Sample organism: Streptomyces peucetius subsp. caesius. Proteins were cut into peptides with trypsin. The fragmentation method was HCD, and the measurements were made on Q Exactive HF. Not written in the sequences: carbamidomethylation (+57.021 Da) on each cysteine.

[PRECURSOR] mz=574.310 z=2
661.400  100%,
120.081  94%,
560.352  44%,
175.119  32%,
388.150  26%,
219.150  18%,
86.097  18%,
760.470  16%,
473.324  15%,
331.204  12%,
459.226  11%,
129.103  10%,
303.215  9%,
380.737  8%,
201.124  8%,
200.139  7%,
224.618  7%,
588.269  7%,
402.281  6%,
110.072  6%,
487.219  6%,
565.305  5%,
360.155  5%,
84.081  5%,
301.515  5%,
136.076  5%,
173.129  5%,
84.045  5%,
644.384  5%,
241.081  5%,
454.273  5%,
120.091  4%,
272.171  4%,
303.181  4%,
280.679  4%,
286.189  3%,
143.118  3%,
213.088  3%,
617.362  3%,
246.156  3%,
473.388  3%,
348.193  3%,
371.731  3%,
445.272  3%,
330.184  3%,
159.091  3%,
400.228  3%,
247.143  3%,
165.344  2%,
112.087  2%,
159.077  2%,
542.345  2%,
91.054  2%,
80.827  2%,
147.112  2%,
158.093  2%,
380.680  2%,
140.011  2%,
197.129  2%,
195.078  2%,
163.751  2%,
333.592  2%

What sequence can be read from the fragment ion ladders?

Precursor: m/z 574.310; charge: 2+; neutral mass: 1146.605 Da.

The y series is read from the C-terminus and starts from water plus a proton (19.018):
y1 175.119: +156.101 = R
y2 303.215: +128.096 = K
y3 402.281: +99.066 = V
y4 473.324: +71.043 = A
y5 560.352: +87.028 = S
y6 661.400: +101.048 = T
y7 760.470: +99.070 = V
How far from the last y ion to MH+? 387.14 = an unread stretch

Stepping through the b ions from the N-terminus, beginning from a proton (1.007):
b 241.081: +240.074 = an unread stretch
b 388.150: +147.069 = F
b 487.219: +99.069 = V
b 588.269: +101.050 = T

Partial sequence: {240.074}FVTSAVKR.

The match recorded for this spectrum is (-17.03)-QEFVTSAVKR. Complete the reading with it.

240.074: (-17.03)-QE, 240.075 by calculation
Whole peptide: calculated 1146.603 Da, measured 1146.605.

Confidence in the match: near certain, 99%
Fragment ions:
* 175.119 = y1
* 303.215 = y2
* 402.281 = y3
* 473.324 = y4
* 560.352 = y5
* 280.679 = y5++
* 661.400 = y6
* 331.204 = y6++
* 760.470 = y7
* 380.737 = y7++
* 454.273 = y8++
* 241.081 = b2
* 388.150 = b3
* 487.219 = b4
* 588.269 = b5
* 158.093 = y1-NH3
* 286.189 = y2-NH3
* 542.345 = y5-H2O
* 371.731 = y7-H2O++
* 445.272 = y8-H2O++
* 84.045 = a1
* 213.088 = a2
* 360.155 = a3
* 459.226 = a4
* 565.305 = precursor-H2O++
* 159.077 = int. SA
* 173.129 = int. VT-CO
* 201.124 = int. VT
* 219.150 = int. FV-CO
* 247.143 = int. FV
* 330.184 = int. FVT-H2O
* 348.193 = int. FVT
* 84.081 = imm(K-NH3)
* 112.087 = imm(R-NH3)
* 120.081 = imm(F)